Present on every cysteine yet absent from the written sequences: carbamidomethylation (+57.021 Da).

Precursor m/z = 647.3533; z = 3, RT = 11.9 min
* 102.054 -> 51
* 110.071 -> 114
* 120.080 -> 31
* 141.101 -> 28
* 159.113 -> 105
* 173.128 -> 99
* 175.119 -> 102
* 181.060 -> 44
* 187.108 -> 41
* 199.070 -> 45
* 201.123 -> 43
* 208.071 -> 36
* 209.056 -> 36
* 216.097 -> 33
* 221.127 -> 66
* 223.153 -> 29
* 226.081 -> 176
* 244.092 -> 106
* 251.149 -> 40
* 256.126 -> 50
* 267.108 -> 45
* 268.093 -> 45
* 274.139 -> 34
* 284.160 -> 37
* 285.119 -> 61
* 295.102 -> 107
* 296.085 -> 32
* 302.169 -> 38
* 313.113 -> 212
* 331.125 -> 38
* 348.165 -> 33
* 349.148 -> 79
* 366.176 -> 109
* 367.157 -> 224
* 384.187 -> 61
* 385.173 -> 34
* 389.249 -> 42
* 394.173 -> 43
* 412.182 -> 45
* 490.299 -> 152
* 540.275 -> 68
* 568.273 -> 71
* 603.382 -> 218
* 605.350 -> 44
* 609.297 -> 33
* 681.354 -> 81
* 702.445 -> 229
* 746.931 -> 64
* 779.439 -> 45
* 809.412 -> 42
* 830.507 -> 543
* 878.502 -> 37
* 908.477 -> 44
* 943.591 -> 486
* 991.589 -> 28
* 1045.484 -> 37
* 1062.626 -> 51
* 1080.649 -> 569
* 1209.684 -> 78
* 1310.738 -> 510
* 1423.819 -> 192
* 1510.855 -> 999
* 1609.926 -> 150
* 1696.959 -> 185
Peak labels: y1+ +R (175.12), y3+ +TL (389.25), y4+ +T (490.30), y5+ +I (603.38), y6+ +V (702.45), y7+ +Q (830.51), y8+ +L (943.59), y9+ +H (1080.65), y10+ +E (1209.68), y10++ (605.35), y11+ +T (1310.74), y12+ +I (1423.82), y13+ +S (1510.86), y14+ +V (1609.93), y15+ +S (1696.96), b2+ +EN (244.09), b3+ +S (331.13), y13-H2O++ (746.93), b2-H2O+ (226.08), b3-H2O+ (313.11), b4-H2O+ (412.18), a1+ (102.05), a2+ (216.10), internal SV-CO (159.11), internal SI-CO (173.13), internal SV (187.11), internal SI (201.12), internal HL-CO (223.15), internal HL (251.15), internal EH (267.11), internal SVS (274.14), internal SIT-H2O (284.16), internal SIT (302.17), Imm-H (110.07)
Peptide matches:
1) ENSVSITEHLQVITTLR, confident
Mods: none
Elemental formula: C83H142N24O29
Precursor error: +0.3 ppm
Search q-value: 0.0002
Observed mass: 1939.038 Da
Order not fixed by the main ion series: E1-N2, T15-L16

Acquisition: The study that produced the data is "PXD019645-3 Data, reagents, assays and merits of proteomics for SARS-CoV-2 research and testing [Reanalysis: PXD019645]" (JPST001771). Experimental condition: material: cells. The peptides come from proteins digested with trypsin. The data come from Orbitrap Fusion Lumos.